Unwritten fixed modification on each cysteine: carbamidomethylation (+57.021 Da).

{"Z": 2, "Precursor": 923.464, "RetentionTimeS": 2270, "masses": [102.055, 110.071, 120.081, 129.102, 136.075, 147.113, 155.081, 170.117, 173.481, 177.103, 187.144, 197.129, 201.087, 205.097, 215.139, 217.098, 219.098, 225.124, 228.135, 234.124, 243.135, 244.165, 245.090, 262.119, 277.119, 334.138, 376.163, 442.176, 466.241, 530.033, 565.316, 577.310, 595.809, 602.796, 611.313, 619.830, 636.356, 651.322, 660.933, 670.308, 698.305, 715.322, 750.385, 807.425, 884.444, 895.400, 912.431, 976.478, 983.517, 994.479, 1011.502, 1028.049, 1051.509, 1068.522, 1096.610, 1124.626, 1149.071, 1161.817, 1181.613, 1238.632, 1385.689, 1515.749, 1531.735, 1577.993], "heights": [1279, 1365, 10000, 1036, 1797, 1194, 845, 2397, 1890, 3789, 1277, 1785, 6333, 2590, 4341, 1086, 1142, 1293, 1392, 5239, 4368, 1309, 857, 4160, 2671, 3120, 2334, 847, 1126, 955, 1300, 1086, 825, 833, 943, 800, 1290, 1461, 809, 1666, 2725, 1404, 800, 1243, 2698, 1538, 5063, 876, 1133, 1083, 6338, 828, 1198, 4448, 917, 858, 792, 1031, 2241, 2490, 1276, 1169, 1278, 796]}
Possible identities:
#1 NFNAGGHK(hib)VGLGFELEA - probable
Elemental formula: C83H124N22O26
Theoretical neutral mass: 1844.9057 Da
Explained intensity: 71%
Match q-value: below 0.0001
Source protein: Non-selective voltage-gated ion channel VDAC3 (Vdac3, Q60931)
Protein positions: 267-283
Organism: Mus musculus
Ion assignments: {"102.055": "imm(E)", "110.071": "imm(H)", "120.081": "imm(F)", "177.103": "internal GF-28", "201.087": "y2-18", "205.097": "internal GF", "215.139": "internal EL-28", "219.098": "y2", "225.124": "internal EL-18", "228.135": "internal GLG", "234.124": "a2", "243.135": "internal EL", "245.090": "b2-17", "262.119": "b2", "277.119": "internal FE", "334.138": "internal GFE", "376.163": "b3", "466.241": "internal GGHK(hib)", "611.313": "b12-17^2", "619.830": "b12^2", "670.308": "a7", "698.305": "b7", "884.444": "a8", "895.400": "b8-17", "912.431": "b8", "994.479": "b9-17", "1011.502": "b9", "1051.509": "b10-17", "1068.522": "b10", "1181.613": "b11", "1238.632": "b12", "1385.689": "b13"}

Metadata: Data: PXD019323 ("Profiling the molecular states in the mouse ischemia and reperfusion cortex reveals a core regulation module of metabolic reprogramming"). The sample was taken from Mus musculus. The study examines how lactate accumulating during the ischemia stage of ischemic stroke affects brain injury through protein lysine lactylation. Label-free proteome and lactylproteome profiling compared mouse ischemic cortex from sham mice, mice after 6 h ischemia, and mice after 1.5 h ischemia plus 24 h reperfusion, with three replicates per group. Digested with trypsin. The peptide ions were fragmented by HCD; the mass spectrometer was Q Exactive Plus.